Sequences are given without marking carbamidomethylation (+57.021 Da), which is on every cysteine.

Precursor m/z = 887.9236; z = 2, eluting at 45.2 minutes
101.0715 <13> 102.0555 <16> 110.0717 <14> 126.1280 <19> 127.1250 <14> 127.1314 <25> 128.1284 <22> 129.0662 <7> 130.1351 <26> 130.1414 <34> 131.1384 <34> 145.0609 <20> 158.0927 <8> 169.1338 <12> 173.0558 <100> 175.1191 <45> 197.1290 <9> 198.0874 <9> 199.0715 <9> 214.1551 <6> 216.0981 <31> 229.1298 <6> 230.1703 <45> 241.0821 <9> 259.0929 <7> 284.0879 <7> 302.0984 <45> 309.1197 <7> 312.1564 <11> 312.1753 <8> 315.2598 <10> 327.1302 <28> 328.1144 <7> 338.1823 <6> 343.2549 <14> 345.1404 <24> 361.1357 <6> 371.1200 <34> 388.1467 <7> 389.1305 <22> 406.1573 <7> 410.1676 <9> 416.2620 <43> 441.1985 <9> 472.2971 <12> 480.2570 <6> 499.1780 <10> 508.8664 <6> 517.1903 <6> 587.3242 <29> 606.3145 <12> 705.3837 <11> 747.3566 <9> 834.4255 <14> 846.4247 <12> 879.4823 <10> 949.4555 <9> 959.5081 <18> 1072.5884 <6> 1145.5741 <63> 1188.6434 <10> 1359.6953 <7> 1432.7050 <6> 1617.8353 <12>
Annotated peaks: 175.1191: y_1 +R | 312.1753: y_2 +H | 606.3145: y_4 +FF | 705.3837: y_5 +V | 834.4255: y_6 +E | 949.4555: y_7 +D | 1145.5741: y_9 +PV | 173.0558: b_1 +(+43.01)-E | 302.0984: b_2 +E | 389.1305: b_3 +S | 517.1903: b_4 +Q | 158.0927: y_1-NH3 | 284.0879: b_2-H2O | 371.1200: b_3-H2O | 499.1780: b_4-H2O | 145.0609: a_1 | 361.1357: a_3 | 312.1564: internal-PVD | 327.1302: internal-ESQ-H2O | 345.1404: internal-ESQ | 441.1985: internal-PVDE | 101.0715: imm. Q | 102.0555: imm. E | 110.0717: imm. H
Possible identities:
1. (+43.01)-EESQIPVDEVFFHR (99%)
Modifications: carbamylation on the N-terminus | Formula: C79H115N21O26 | Error: +0.2 ppm | Intensity explained: 48% | Bonds covered: 11 of 13 | Measured neutral mass: 1773.833 Da | Order not shown by the fragments: P6-V7

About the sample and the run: The origin of the sample is Homo sapiens. Conditions of this sample: strain: U1810; material: lung cancer cell line cells; time: 32 h after transfection; method: TMT-10plex, HiRIEF, Q Exactive. Proteolytic enzyme: trypsin. How were the ions fragmented? By HCD.